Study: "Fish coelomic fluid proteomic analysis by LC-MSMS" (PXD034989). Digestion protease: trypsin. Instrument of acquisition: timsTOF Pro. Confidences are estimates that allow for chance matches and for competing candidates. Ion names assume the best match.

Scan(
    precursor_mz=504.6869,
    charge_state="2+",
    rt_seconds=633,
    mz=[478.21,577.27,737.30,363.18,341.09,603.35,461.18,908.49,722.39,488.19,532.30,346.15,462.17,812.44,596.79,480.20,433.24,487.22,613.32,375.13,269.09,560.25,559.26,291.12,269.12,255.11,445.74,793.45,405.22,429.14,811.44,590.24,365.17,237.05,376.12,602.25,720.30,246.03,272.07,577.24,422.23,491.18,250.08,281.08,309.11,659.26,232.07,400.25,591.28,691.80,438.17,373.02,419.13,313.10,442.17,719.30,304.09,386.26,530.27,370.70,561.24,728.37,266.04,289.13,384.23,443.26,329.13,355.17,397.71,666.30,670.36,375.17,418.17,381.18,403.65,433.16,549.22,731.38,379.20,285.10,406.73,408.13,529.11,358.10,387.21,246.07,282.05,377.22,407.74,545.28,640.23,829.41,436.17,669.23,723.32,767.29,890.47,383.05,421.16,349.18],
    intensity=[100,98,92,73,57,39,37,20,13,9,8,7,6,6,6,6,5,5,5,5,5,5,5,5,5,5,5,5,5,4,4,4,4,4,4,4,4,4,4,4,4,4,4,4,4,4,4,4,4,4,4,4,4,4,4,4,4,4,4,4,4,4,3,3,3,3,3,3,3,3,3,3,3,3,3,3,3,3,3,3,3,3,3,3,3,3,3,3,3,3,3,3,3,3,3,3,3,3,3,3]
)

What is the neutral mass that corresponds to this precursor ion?
Result 1007.359 Da; calc: (m/z − 1.00728) × 2.

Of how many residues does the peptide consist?
8 residues long.

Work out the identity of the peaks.
363.18 is y3, 478.21 is y4, 577.27 is y5, 737.30 is y6, 272.07 is b2, 289.13 is y2-NH3, 346.15 is y3-NH3, 461.18 is y4-NH3, 559.26 is y5-H2O, 560.25 is y5-NH3, 719.30 is y6-H2O, 304.09 is DGM internal, 375.13 is C[Carbamidomethyl]VD internal

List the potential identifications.
1) [Gln->pyro-Glu]-QC[Carbamidomethyl]C[Carbamidomethyl]VDGMR | confident, 99%

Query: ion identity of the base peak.
m/z 478.21 is identified as y4, representing the last 4 residues (DGMR), charge 1+.